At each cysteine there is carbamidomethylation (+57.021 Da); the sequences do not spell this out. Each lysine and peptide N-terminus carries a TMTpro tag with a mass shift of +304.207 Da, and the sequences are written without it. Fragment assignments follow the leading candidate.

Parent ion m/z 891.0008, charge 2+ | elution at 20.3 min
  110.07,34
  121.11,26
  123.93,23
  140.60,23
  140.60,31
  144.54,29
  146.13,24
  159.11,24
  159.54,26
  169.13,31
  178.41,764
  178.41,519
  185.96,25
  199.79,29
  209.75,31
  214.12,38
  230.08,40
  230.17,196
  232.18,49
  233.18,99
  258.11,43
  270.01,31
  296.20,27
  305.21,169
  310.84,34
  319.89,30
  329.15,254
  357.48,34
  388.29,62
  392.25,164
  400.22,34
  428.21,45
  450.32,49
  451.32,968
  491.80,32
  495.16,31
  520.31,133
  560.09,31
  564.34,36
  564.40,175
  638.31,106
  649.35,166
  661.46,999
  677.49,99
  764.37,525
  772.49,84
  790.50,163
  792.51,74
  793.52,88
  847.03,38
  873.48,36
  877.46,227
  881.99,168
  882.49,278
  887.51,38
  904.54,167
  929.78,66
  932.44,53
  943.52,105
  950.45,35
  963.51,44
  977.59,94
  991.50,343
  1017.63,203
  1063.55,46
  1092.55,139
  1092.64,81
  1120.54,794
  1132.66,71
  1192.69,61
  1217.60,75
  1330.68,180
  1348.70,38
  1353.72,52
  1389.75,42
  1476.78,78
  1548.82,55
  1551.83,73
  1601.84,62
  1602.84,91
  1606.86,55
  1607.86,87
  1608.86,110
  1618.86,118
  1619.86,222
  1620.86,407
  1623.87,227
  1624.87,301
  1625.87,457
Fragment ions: y1+ +K at 451.32; y2+ +I at 564.40; y3+ +P at 661.46; y4+ +E at 790.50; y5+ +N at 904.54; y6+ +L at 1017.63; y7+ +D at 1132.66; y9+ +QE at 1389.75; b1+ +S at 392.25; b2+ +Q at 520.31; b3+ +E at 649.35; b4+ +D at 764.37; b5+ +L at 877.46; b6+ +N at 991.50; b7+ +E at 1120.54; b8+ +P at 1217.60; b9+ +I at 1330.68; y4-H2O+ at 772.49; y5-NH3+ at 887.51; a6+ at 963.51; a7+ at 1092.55; prec-H2O++ at 881.99; prec-NH3++ at 882.49; internal QE at 258.11; intact tag at 305.21
Best candidate: SQEDLNEPIK (0.99)
Modifications: only the fixed ones
Mass error: +0.4 ppm
Explained intensity: 51%
Bonds covered: 9 of 9
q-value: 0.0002
Organism: Homo sapiens

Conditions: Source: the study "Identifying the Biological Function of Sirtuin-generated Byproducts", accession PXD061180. The biological source of the sample is Homo sapiens. Experimental condition: strain: HCT116; material: cell lysate; extract: soluble fraction after 48-58 °C heat gradient; multiplexed treatments: water control, O-acetyl-ADP-ribose, ADP-ribose, nicotinamide, NAD, AMP (1 mM each). The proteins had been digested by trypsin. The instrument was Orbitrap Fusion Lumos, and the fragmentation method was HCD.